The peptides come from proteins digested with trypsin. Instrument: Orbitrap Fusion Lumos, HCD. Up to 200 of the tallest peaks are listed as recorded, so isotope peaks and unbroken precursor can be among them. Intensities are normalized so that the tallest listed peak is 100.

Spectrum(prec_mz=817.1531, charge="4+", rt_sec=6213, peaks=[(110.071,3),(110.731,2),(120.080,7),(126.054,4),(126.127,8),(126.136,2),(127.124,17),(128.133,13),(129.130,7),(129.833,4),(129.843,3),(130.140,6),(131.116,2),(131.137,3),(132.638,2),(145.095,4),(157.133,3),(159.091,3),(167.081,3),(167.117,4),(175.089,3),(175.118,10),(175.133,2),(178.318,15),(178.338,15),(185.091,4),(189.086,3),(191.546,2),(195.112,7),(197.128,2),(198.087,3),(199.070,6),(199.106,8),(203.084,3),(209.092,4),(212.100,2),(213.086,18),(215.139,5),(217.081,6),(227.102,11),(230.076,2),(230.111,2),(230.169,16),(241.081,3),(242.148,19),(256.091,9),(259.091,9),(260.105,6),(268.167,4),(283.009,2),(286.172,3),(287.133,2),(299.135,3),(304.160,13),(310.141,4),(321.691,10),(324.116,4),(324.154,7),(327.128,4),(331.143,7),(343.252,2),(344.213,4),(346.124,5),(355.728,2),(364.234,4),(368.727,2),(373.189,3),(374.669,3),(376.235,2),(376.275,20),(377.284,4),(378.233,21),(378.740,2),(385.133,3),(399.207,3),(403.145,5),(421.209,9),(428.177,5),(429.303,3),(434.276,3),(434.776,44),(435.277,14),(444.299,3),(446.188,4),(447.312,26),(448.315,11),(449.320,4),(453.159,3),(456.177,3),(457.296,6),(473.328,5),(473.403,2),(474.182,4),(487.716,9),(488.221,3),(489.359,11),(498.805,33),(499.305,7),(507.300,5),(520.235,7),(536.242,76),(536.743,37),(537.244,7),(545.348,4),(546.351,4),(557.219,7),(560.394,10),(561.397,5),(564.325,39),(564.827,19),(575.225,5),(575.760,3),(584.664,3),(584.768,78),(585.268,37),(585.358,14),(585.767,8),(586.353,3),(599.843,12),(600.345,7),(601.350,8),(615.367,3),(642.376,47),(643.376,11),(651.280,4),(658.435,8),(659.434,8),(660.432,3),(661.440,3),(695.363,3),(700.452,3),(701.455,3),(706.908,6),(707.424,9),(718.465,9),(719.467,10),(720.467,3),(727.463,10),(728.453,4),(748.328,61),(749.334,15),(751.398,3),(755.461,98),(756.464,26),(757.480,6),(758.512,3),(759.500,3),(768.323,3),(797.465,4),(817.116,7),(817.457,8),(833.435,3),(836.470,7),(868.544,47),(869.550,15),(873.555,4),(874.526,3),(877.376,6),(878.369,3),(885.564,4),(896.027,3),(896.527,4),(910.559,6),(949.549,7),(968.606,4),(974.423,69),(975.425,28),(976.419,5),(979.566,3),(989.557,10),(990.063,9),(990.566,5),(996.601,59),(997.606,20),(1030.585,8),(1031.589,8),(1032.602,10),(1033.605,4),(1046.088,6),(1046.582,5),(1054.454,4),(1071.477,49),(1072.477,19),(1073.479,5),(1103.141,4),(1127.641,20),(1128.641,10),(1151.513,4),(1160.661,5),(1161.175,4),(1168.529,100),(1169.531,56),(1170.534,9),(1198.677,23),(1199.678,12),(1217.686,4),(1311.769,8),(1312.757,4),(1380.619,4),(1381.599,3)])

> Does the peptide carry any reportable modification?
Yes, this peptide has a TMT 6/10/11-plex tag on the N-terminus.

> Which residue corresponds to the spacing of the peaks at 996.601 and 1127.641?
The residue mass of methionine (M) is 131.040, which matches the gap of 131.040.

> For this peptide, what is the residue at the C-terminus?
Residue: arginine (R).

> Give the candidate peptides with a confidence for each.
* [TMT6plex]-NLQGLLQMAITAGSEEPDPPPEPMSEER (99%)

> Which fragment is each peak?
126.127 is reporter ion, 126.136 is reporter ion, 127.124 is reporter ion, 128.133 is reporter ion, 129.130 is reporter ion, 130.140 is reporter ion, 131.137 is reporter ion, 167.117 is PP-CO internal, 175.089 is MA-CO internal, 175.118 is y(1), 185.091 is PD-CO internal, 189.086 is SE-CO internal, 195.112 is PP internal, 197.128 is IT-H2O internal, 199.070 is SE-H2O internal, 199.106 is EP-CO internal, 203.084 is MA internal, 209.092 is EP-H2O internal, 213.086 is PD internal, 215.139 is IT internal, 217.081 is SE internal, 227.102 is EP internal, 230.111 is TAG internal, 230.169 is cleaved tag, 241.081 is EE-H2O internal, 242.148 is LQ internal, 259.091 is EE internal, 260.105 is QM internal, 287.133 is y(2)-NH3, 304.160 is y(2), 310.141 is PDP internal, 324.154 is PPE internal, 331.143 is QMA internal, 344.213 is b(1), 346.124 is SEE internal, 373.189 is LQM internal, 374.669 is y(6)(2+), 403.145 is GSEE internal, 421.209 is PPPE internal, 429.303 is a(2), 457.296 is b(2), 487.716 is y(8)(2+), 488.221 is y(8)(2+) isotope, 520.235 is y(4), 536.242 is y(9)(2+), 536.743 is y(9)(2+) isotope, 537.244 is y(9)(2+) 2nd isotope, 575.760 is y(10)-H2O(2+), 584.768 is y(10)(2+), 585.268 is y(10)(2+) isotope, 585.358 is b(3), 585.767 is y(10)(2+) 2nd isotope, 642.376 is b(4), 643.376 is b(4) isotope, 651.280 is y(5), 727.463 is a(5), 748.328 is y(6), 749.334 is y(6) isotope, 755.461 is b(5), 756.464 is b(5) isotope, 868.544 is b(6), 869.550 is b(6) isotope, 877.376 is y(7), 968.606 is a(7), 974.423 is y(8), 975.425 is y(8) isotope, 996.601 is b(7), 997.606 is b(7) isotope, 1054.454 is y(9)-NH3, 1071.477 is y(9), 1072.477 is y(9) isotope, 1073.479 is y(9) 2nd isotope, 1127.641 is b(8), 1128.641 is b(8) isotope, 1168.529 is y(10), 1169.531 is y(10) isotope, 1170.534 is y(10) 2nd isotope, 1198.677 is b(9), 1199.678 is b(9) isotope, 1311.769 is b(10), 1380.619 is y(12)

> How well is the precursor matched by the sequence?
Against the calculated m/z of 817.1534, the error is -0.4 ppm.